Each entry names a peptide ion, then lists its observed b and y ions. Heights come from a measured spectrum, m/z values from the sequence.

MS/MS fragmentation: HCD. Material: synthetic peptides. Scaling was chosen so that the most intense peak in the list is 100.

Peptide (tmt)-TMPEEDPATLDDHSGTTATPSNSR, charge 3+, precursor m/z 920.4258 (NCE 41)
-----
175.119 [15] y1
262.151 [6] y2
331.218 [47] b1
376.194 [3] y3
462.258 [63] b2
559.311 [1] b3
560.279 [31] y5
661.326 [9] y6
688.354 [23] b4
732.363 [12] y7
817.396 [17] b5
833.411 [14] y8
913.409 [1] b15^2+
932.423 [100] b6
934.459 [11] y9
991.480 [27] y10
1029.476 [2] b7
1078.512 [35] y11
1100.513 [7] b8
1201.561 [3] b9
1215.571 [14] y12
1330.598 [4] y13
1429.672 [1] b11
1445.625 [4] y14
1544.699 [3] b12
1558.709 [1] y15
-----

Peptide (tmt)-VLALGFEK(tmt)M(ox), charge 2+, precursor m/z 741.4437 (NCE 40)
-----
329.239 [100] b1
442.323 [71] b2
513.360 [87] b3
523.311 [3] y2
626.444 [32] b4
658.921 [6] b8^2+
683.465 [27] b5
799.422 [2] y4
830.534 [16] b6
856.444 [2] y5
959.576 [16] b7
969.528 [3] y6
1153.649 [2] y8
-----

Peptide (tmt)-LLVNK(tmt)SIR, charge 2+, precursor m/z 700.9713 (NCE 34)
-----
175.119 [97] y1
288.203 [8] y2
343.254 [100] b1
375.235 [13] y3
456.338 [68] b2
513.857 [11] b5^2+
555.407 [39] b3
557.373 [19] b6^2+
613.915 [15] b7^2+
669.450 [22] b4
732.493 [10] y4
846.536 [20] y5
945.604 [41] y6
1058.688 [70] y7
-----

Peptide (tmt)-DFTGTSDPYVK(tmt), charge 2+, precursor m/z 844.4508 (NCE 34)
-----
345.197 [36] b1
376.276 [49] y1
475.344 [18] y2
492.266 [15] b2
593.313 [11] b3
638.407 [4] y3
650.335 [6] b4
735.460 [100] y4
751.382 [7] b5
838.414 [5] b6
850.487 [3] y5
937.519 [3] y6
953.441 [64] b7
1038.567 [2] y7
1095.588 [3] y8
1196.636 [3] y9
1213.557 [4] b9
1312.626 [4] b10
1343.704 [2] y10
-----

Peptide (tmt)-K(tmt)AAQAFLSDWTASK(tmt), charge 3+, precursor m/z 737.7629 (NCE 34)
-----
294.218 [2] b1^2+
329.736 [4] b2^2+
365.255 [12] b3^2+
376.276 [18] y1
411.240 [1] y5^2+
429.284 [43] b4^2+
463.308 [42] y2
464.803 [79] b5^2+
534.345 [54] y3
538.337 [100] b6^2+
587.428 [4] b1
594.879 [54] b7^2+
635.393 [54] y4
638.395 [20] b8^2+
658.465 [2] b2
695.908 [93] b9^2+
729.502 [4] b3
788.948 [9] b10^2+
821.472 [21] y5
839.472 [7] b11^2+
857.561 [5] b4
874.990 [2] b12^2+
918.506 [2] b13^2+
928.598 [6] b5
936.499 [9] y6
1023.531 [19] y7
1075.666 [5] b6
1136.615 [5] y8
1188.750 [2] b7
1283.683 [2] y9
1354.720 [1] y10
1390.809 [3] b9
-----

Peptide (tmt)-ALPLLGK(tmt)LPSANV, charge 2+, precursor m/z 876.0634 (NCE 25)
-----
301.207 [19] b1
414.291 [100] b2
487.251 [25] y5
511.344 [2] b3
576.399 [11] b7^2+
600.335 [7] y6
624.428 [11] b4
632.941 [54] b8^2+
669.421 [18] y11^2+
681.468 [2] b9^2+
724.984 [14] b10^2+
725.963 [12] y12^2+
737.512 [24] b5
760.502 [32] b11^2+
794.534 [4] b6
817.524 [31] b12^2+
957.593 [3] y7
1014.615 [24] y8
1127.699 [5] y9
1151.792 [6] b7
1240.783 [2] y10
1264.876 [14] b8
1337.835 [47] y11
1450.919 [5] y12
-----

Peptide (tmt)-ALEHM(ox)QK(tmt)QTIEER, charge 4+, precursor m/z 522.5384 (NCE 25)
-----
304.162 [67] y2
340.700 [67] b4^2+
414.218 [33] b5^2+
438.253 [33] b7^3+
543.334 [33] b3
566.830 [33] y7^2+
595.331 [100] b11^3+
630.859 [67] y8^2+
704.377 [67] y9^2+
-----

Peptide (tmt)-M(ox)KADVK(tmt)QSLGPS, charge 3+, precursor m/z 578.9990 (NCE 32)
-----
203.103 [100] y2
260.124 [40] y3
288.672 [3] b3^2+
346.186 [9] b4^2+
373.208 [6] y4
460.240 [3] y5
505.301 [6] b2
574.349 [34] b6^2+
576.338 [3] b3
638.378 [29] b7^2+
681.894 [66] b8^2+
691.365 [9] b4
738.436 [77] b9^2+
766.947 [89] b10^2+
945.557 [9] y7
1044.625 [3] y8
-----

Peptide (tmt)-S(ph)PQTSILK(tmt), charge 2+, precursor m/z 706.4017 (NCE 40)
-----
376.276 [100] y1
397.169 [74] b1
489.360 [80] y2
508.321 [3] y7^2+
602.444 [24] y3
622.280 [3] b3
689.476 [38] y4
790.524 [33] y5
918.582 [10] y6
1015.635 [49] y7
-----

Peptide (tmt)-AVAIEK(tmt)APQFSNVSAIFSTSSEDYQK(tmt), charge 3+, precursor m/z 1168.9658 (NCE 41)
-----
301.207 [68] b1
376.276 [76] y1
400.276 [41] b2
471.313 [85] b3
504.334 [24] y2
535.852 [39] b6^2+
571.371 [62] b7^2+
584.397 [37] b4
667.398 [76] y3
683.927 [54] b9^2+
713.440 [40] b5
757.461 [40] b10^2+
782.425 [33] y4
800.977 [17] b11^2+
857.998 [100] b12^2+
907.532 [31] b13^2+
951.048 [32] b14^2+
986.567 [28] b15^2+
998.499 [33] y6
1070.697 [42] b6
1085.531 [28] y7
1141.734 [44] b7
1186.579 [25] y8
1273.611 [24] y9
1420.679 [36] y10
-----

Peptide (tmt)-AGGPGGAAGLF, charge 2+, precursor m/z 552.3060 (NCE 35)
-----
166.086 [21] y1
279.170 [7] y2
301.207 [5] b1
358.229 [2] b2
415.250 [8] b3
569.324 [5] b5
626.346 [56] b6
697.383 [52] b7
768.420 [23] b8
825.442 [100] b9
938.526 [4] b10
-----